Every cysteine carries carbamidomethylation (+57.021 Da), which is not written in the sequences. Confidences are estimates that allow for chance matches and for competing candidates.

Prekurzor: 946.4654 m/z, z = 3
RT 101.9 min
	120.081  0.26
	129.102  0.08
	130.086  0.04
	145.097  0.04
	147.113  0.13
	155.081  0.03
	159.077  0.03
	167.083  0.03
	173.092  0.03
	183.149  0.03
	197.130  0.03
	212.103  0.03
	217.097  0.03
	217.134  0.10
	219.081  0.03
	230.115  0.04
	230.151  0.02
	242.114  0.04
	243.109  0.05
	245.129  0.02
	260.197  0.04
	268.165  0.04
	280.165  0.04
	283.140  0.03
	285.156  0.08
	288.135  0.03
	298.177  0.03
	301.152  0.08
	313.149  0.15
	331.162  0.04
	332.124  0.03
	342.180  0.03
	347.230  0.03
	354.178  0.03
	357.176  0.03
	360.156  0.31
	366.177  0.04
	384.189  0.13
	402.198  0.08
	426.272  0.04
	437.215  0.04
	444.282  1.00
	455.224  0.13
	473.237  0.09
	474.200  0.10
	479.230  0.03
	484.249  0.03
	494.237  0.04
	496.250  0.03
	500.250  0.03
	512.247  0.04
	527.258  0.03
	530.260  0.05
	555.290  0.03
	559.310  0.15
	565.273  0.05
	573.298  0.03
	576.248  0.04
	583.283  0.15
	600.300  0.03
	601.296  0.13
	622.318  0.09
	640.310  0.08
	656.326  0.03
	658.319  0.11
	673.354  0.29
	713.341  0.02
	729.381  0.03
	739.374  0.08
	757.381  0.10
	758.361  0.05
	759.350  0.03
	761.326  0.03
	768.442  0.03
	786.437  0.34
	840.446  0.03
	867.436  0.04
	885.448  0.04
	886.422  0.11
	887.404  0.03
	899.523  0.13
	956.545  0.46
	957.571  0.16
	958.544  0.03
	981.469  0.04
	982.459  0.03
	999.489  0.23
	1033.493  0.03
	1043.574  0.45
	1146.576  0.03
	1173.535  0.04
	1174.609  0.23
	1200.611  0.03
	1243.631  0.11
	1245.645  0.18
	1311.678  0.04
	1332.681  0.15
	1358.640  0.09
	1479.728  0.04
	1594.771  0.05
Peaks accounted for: 147.11: y1 +K; 260.20: y2 +I; 347.23: y3 +S; 444.28: y4 +P; 559.31: y5 +D; 673.35: y6 +N; 786.44: y7 +L; 899.52: y8 +L; 956.55: y9 +G; 1043.57: y10 +S; 1174.61: y11 +M; 1245.65: y12 +A; 1332.68: y13 +S; 1594.77: y15 +DF; 173.09: b2 +TA; 331.16: b4 +SA; 402.20: b5 +A; 473.24: b6 +A; 530.26: b7 +G; 601.30: b8 +A; 658.32: b9 +G; 757.38: b10 +V; 885.45: b11 +Q; 999.49: b12 +N; 1358.64: b15 +PFD; 129.10: y1-H2O; 130.09: y1-NH3; 426.27: y4-H2O; 656.33: y6-NH3; 155.08: b2-H2O; 242.11: b3-H2O; 313.15: b4-H2O; 384.19: b5-H2O; 455.22: b6-H2O; 512.25: b7-H2O; 583.28: b8-H2O; 640.31: b9-H2O; 739.37: b10-H2O; 867.44: b11-H2O; 981.47: b12-H2O; 982.46: b12-NH3; 145.10: a2; 573.30: a8; 159.08: internal AS; 212.10: internal NP; 217.13: internal PF-CO; 219.08: internal MS; 230.12: internal ASA; 243.11: internal QN; 245.13: internal PF; 280.17: internal PSI-H2O; 285.16: internal GVQ; 298.18: internal PSI; 301.15: internal ASAA; 342.18: internal VQN; 360.16: internal PFD; 474.20: internal NPFD; 120.08: imm(F)
Shortlist:
  TASAAAGAGVQNPFDFSAMSGLLNDPSIK: firm
PTMs: none; Monoisotopic mass: 2836.3702 Da; Matched intensity: 81%; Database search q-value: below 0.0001

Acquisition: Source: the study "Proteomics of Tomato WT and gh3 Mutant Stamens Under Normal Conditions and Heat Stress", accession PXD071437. Species of origin: Solanum lycopersicum. Proteomes of tomato Micro-Tom wild type and gh3 mutant stamens are compared. Stamens from 10 mm buds were sampled under normal conditions and after 5 days of heat stress. The design tests genotype and heat effects. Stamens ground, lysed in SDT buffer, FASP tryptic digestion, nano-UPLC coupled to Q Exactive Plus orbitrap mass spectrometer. Sample conditions: strain: Micro-Tom; material: stamens from 10 mm floral buds. Digestion: trypsin.